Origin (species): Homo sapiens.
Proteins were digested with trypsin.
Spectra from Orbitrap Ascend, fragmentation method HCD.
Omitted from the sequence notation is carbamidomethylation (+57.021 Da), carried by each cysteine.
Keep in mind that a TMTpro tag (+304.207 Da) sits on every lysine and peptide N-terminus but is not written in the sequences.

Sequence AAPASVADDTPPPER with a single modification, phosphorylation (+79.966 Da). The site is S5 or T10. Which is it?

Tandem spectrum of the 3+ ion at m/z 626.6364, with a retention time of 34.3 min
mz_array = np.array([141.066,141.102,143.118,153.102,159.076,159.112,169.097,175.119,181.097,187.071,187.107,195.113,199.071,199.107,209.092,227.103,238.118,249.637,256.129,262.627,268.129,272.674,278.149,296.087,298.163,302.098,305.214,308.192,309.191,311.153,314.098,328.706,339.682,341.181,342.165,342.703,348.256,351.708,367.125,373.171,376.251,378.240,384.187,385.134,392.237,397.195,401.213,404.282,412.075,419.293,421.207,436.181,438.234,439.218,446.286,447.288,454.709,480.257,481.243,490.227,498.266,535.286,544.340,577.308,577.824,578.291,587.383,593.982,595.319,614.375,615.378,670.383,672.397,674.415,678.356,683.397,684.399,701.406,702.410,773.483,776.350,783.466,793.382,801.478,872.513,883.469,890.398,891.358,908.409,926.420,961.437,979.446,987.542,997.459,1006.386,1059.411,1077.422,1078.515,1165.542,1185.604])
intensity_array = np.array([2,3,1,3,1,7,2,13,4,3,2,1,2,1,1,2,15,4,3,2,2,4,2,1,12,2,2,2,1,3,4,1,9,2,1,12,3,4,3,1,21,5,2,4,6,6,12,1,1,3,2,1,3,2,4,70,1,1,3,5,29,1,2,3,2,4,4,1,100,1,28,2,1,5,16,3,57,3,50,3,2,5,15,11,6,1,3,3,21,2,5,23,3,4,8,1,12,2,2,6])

Result: site T10, AAPASVADDT(ph)PPPER. Agreement with b5 at 702.410, b6 at 801.478 and y9 at 1077.422 is found for T10 but not for S5.

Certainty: near certain, 99%
Interpreted peaks:
  141.066 int. AS-H2O
  141.102 int. AP-CO
  159.076 int. AS
  159.112 int. SV-CO
  169.097 int. AP
  175.119 y1
  187.071 int. AD
  187.107 int. SV
  195.113 int. PP
  199.107 int. PE-CO
  209.092 int. PE-H2O
  227.103 int. PE
  238.118 int. PAS-H2O
  249.637 y4²⁺
  256.129 int. PAS
  298.163 y5²⁺
  302.098 int. ADD
  305.214 intact tag
  339.682 y6-H3PO4²⁺
  348.256 a1
  373.171 int. SVAD
  376.251 b1
  384.187 y3-NH3
  397.195 y7-H3PO4²⁺
  401.213 y3
  412.075 int. DDT(ph)
  419.293 a2
  421.207 int. PPPE
  447.288 b2
  454.709 y8-H3PO4²⁺
  480.257 y4-H2O
  481.243 y4-NH3
  490.227 y9-H3PO4²⁺
  498.266 y4
  544.340 b3
  577.308 y5-H2O
  578.291 y5-NH3
  587.383 a4
  593.982 parent-H3PO4³⁺
  595.319 y5
  615.378 b4
  674.415 a5
  678.356 y6-H3PO4
  684.399 b5-H2O
  702.410 b5
  773.483 a6
  783.466 b6-H2O
  793.382 y7-H3PO4
  801.478 b6
  872.513 b7
  891.358 y7
  908.409 y8-H3PO4
  979.446 y9-H3PO4
  987.542 b8
  1006.386 y8
  1059.411 y9-H2O
  1077.422 y9
  1078.515 y10-H3PO4
  1165.542 y11-H3PO4
  1185.604 b10-H3PO4